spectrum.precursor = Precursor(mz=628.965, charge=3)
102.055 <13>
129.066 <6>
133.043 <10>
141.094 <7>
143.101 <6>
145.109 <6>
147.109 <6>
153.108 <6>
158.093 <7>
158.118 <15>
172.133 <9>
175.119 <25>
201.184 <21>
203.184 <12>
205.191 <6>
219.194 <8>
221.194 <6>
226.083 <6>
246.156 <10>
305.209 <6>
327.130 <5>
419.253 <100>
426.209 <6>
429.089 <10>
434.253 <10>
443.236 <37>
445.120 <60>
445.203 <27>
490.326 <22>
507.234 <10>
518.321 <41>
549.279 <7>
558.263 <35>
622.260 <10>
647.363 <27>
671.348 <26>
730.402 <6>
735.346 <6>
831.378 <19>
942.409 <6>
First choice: [+304.2054]-NVETNQC[+57.0215]LDNM[+15.9949]AR
Estimated probability: 99%
Chemical formula: C67[13C]7H125N24[15N]O28S2
Monoisotopic mass: 1883.8773 Da
Cleavages seen: 8 of 12
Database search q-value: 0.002
Protein match: Polypeptide N-acetylgalactosaminyltransferase 1 (Galnt1, Q10473)
Residues the ladder does not order: T4-C7, N10-M11
Labelled peaks:
175.12 → y1
246.16 → y2
507.23 → y4
622.26 → y5
735.35 → y6
419.25 → b1
518.32 → b2
647.36 → b3
158.09 → y1-NH3
443.24 → y4-CH4SO
558.26 → y5-CH4SO
671.35 → y6-CH4SO
831.38 → y7-CH4SO
730.40 → b4-H2O
490.33 → a2
102.06 → immonium E
133.04 → immonium C(cam)
305.21 → intact tag

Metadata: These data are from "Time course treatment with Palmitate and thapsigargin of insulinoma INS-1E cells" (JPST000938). Species sampled: Rattus rattus. Experimental condition: material: INS-1E insulinoma cells; strain: INS-1E. Protease: trypsin. The fragmentation method was HCD, and the measurements were made on LTQ Orbitrap Velos.